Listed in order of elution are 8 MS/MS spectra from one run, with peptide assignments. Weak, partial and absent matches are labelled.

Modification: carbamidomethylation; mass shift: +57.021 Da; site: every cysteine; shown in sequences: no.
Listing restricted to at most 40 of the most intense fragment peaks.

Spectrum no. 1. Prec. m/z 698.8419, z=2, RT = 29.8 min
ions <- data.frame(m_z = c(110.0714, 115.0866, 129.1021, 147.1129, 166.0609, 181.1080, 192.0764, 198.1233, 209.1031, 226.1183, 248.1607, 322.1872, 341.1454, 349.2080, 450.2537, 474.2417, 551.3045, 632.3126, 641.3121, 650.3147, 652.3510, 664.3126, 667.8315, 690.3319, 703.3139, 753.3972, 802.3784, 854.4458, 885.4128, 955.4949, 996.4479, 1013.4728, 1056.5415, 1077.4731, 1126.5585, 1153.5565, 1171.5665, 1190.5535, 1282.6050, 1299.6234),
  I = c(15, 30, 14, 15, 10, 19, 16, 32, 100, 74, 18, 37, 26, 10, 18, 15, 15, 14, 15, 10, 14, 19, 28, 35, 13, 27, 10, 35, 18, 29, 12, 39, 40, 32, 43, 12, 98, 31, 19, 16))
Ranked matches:
* PQDTTTTTTTTTK | 99%
Fragment annotation:
129.10 → y_1-H2O
147.11 → y_1
198.12 → a_2
226.12 → b_2
248.16 → y_2
341.15 → b_3
349.21 → y_3
450.25 → y_4
551.30 → y_5
641.31 → y_12-H2O++
650.31 → y_12++
652.35 → y_6
690.33 → prec-NH3++
753.40 → y_7
854.45 → y_8
955.49 → y_9
1056.54 → y_10
1153.56 → y_11-H2O
1171.57 → y_11
1282.61 → y_12-NH3
1299.62 → y_12

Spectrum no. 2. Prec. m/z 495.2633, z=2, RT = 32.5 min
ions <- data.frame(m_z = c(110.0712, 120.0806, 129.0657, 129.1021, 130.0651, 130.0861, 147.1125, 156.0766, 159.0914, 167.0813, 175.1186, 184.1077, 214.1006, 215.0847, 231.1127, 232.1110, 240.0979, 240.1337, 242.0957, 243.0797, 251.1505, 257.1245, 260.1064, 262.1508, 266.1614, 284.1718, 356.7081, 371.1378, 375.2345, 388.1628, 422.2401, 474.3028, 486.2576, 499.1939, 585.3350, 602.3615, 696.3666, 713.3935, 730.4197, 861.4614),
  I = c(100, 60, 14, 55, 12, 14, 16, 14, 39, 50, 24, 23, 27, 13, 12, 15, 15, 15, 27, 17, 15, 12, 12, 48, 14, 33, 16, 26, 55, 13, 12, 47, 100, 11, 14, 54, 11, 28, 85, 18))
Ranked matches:
* QMQQVISR | 99%
Fragment annotation:
175.12 → y_1
232.11 → a_2
242.10 → b_2-H2O
243.08 → b_2-NH3
257.12 → internal QQ
260.11 → b_2
262.15 → y_2
356.71 → y_6-H2O++
371.14 → b_3-NH3
375.23 → y_3
388.16 → b_3
474.30 → y_4
486.26 → prec-H2O++
499.19 → b_4-NH3
585.34 → y_5-NH3
602.36 → y_5
713.39 → y_6-NH3
730.42 → y_6
861.46 → y_7

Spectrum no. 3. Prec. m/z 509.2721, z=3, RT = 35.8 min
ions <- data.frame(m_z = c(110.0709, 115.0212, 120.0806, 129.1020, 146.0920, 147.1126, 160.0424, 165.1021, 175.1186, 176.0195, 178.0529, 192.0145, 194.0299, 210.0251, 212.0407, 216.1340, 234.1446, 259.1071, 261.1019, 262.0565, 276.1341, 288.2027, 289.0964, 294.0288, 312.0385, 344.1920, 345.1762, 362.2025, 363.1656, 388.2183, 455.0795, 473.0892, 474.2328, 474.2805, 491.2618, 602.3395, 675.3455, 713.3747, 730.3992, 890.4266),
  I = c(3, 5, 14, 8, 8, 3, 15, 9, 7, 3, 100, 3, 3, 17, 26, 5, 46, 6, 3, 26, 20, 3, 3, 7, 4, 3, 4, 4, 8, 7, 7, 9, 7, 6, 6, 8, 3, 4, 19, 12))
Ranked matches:
* KQQQQPLTWPSGK | 30%
Fragment annotation:
120.08 → b_2-H2O++
129.10 → y_1-H2O
147.11 → y_1
388.22 → y_4
675.35 → y_6

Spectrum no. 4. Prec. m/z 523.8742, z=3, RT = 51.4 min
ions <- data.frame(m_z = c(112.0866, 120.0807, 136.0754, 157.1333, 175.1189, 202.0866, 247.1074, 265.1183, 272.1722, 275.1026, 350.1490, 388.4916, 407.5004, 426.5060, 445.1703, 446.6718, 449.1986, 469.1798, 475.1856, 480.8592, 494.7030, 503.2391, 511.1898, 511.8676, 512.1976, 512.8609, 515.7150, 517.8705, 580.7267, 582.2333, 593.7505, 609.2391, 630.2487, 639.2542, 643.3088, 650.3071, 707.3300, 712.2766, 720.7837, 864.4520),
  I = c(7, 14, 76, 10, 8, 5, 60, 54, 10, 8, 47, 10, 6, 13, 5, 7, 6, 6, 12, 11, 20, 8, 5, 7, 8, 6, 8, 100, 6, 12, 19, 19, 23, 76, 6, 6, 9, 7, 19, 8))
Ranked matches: no confident match

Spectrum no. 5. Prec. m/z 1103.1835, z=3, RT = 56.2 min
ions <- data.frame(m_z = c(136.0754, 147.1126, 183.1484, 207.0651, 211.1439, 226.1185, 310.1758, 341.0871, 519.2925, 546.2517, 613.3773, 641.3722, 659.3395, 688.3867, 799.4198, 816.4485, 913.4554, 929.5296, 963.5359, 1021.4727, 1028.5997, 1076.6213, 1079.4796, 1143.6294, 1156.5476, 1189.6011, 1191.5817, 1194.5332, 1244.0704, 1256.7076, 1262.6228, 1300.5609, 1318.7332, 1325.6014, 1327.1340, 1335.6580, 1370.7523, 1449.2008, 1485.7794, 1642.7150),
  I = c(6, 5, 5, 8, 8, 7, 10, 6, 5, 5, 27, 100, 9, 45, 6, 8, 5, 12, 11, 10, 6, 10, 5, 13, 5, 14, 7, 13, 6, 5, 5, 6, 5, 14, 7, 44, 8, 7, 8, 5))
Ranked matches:
* YGDPLIYVTEN[+0.9840]GFSTPSEENREQAIADYK | 40%
* YGDPLIYVTENGFSTPSEENREQAIADYK as its M+1 isotope | 15%
Fragment annotation (first sequence):
136.08 → imm(Y)
147.11 → y_1
310.18 → y_2
546.25 → b_5
659.34 → b_6
1021.47 → y_18++
1189.60 → y_10-H2O

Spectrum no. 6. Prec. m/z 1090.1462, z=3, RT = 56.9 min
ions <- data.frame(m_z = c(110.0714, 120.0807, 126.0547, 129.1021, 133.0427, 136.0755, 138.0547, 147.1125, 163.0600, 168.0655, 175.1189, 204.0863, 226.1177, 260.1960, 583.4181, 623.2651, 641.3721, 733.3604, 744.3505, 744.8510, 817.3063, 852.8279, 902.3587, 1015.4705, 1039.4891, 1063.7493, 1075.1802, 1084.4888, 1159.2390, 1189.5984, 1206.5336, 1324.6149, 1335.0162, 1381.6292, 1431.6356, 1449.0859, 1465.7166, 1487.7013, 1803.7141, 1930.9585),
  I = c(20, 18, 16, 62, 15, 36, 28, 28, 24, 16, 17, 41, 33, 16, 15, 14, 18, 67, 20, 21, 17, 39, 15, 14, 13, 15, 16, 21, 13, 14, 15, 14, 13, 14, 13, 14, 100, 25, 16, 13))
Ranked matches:
* YDKTDESDENDDLAAVPSCCGFSSPLLIK plus a sodium ion in place of a proton (+21.982 Da), site not determined | 40%
Fragment annotation:
120.08 → imm(F)
129.10 → y_1-H2O
133.04 → imm(C(cam))
136.08 → imm(Y)
147.11 → y_1
260.20 → y_2
583.42 → y_5
623.27 → b_5
733.36 → y_13++
817.31 → b_14++
852.83 → b_15++
902.36 → b_16++
1431.64 → y_26++
1465.72 → y_13
1803.71 → b_16

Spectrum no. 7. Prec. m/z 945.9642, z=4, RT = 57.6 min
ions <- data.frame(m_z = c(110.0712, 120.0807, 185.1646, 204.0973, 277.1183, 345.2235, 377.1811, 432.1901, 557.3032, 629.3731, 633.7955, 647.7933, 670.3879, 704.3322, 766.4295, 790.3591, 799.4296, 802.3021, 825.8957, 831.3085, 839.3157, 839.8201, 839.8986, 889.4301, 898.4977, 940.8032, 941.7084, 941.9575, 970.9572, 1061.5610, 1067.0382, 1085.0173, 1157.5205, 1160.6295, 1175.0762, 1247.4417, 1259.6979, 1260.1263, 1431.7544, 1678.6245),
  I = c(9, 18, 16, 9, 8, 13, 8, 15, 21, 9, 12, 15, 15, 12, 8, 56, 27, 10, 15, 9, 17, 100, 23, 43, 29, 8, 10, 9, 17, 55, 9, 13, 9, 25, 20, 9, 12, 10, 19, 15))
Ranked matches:
* SSSTASEIRDAFDLYDQDKN[+0.9840]GLISASELHQVLNR | 35%
* SSSTASEIRDAFDLYDQDKNGLISASELHQVLNR as its M+1 isotope | 5%
Fragment annotation (first sequence):
110.07 → imm(H)
120.08 → imm(F)
629.37 → y_5
766.43 → y_6
941.71 → prec-NH3++++
941.96 → prec-NH3++++ iso1

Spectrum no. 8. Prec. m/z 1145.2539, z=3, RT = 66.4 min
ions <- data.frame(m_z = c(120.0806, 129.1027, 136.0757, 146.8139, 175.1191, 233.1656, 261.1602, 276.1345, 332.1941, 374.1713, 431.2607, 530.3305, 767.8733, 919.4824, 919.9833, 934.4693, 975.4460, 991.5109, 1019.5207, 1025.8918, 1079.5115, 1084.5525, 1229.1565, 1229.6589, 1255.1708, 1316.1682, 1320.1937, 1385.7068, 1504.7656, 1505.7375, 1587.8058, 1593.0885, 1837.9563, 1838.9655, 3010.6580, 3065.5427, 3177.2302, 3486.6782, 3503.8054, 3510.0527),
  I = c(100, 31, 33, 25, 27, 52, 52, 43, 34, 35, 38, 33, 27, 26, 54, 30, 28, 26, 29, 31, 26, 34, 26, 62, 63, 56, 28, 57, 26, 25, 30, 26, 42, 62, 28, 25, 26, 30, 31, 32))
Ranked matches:
* FLFQEMEPNTFLVPHHLDADYVFLVVQGK | 45%
* FLFQEMQPNTFLVPHHLDADYVFLVVQGK as its M+1 isotope | 15%
Fragment annotation (first sequence):
120.08 → imm(F)
129.10 → y_1-H2O
136.08 → imm(Y)
233.17 → a_2
261.16 → b_2
332.19 → y_3
431.26 → y_4
530.33 → y_5
919.48 → y_16++
919.98 → y_16++ iso1
1255.17 → y_22++
1504.77 → y_26-H2O++
1837.96 → y_16
1838.97 → y_16 iso1

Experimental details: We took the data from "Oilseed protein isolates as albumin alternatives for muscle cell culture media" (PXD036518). The sample: organism: Brassica napus; material: rapeseed protein isolate; extract: alkaline extraction, acid precipitation, soluble at pH 7.2, ultrafiltration 3 kDa. The peptides come from proteins digested with trypsin. Instrument: Orbitrap Exploris 480, HCD.